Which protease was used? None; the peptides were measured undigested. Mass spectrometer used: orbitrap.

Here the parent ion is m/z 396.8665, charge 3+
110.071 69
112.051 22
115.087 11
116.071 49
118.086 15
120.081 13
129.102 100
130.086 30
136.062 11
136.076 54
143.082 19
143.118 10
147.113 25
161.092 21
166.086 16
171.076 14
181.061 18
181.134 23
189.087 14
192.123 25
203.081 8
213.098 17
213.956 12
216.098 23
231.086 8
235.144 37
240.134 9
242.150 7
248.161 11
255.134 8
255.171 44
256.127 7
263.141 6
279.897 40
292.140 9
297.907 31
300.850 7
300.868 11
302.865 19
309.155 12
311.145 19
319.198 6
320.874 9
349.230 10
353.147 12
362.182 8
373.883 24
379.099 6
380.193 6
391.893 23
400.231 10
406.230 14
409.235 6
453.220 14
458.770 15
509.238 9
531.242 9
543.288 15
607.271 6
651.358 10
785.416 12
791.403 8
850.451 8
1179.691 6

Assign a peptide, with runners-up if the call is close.
STSQEIHSATK (0.99)

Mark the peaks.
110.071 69 immonium H
112.051 22 ?
115.087 11 ?
116.071 49 y2-NH3++
118.086 15 ?
120.081 13 ?
129.102 100 y1-H2O
130.086 30 y1-NH3
136.062 11 ?
136.076 54 ?
143.082 19 ?
143.118 10 ?
147.113 25 y1
161.092 21 a2
166.086 16 ?
171.076 14 b2-H2O
181.061 18 ?
181.134 23 ?
189.087 14 b2
192.123 25 ?
203.081 8 ?
213.098 17 ?
213.956 12 ?
216.098 23 ?
231.086 8 ?
235.144 37 ?
240.134 9 ?
242.150 7 ?
248.161 11 y2
255.134 8 ?
255.171 44 ?
256.127 7 ?
263.141 6 y5-H2O++
279.897 40 ?
292.140 9 ?
297.907 31 ?
300.850 7 ?
300.868 11 ?
302.865 19 ?
309.155 12 ?
311.145 19 ?
319.198 6 y3
320.874 9 ?
349.230 10 ?
353.147 12 ?
362.182 8 internal EIH-H2O
373.883 24 ?
379.099 6 ?
380.193 6 internal EIH
391.893 23 ?
400.231 10 ?
406.230 14 y4
409.235 6 ?
453.220 14 ?
458.770 15 ?
509.238 9 ?
531.242 9 ?
543.288 15 y5
607.271 6 ?
651.358 10 ?
785.416 12 y7
791.403 8 ?
850.451 8 ?
1179.691 6 ?

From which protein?
Mucin-16 (MUC16, Q8WXI7), residues 9008 to 9018.

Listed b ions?
b2.

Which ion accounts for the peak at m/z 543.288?
Ion y5 is the peak at m/z 543.288: the last 5 residues (HSATK), charge 1+.

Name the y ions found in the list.
y1, y2, y3, y4, y5 and y7.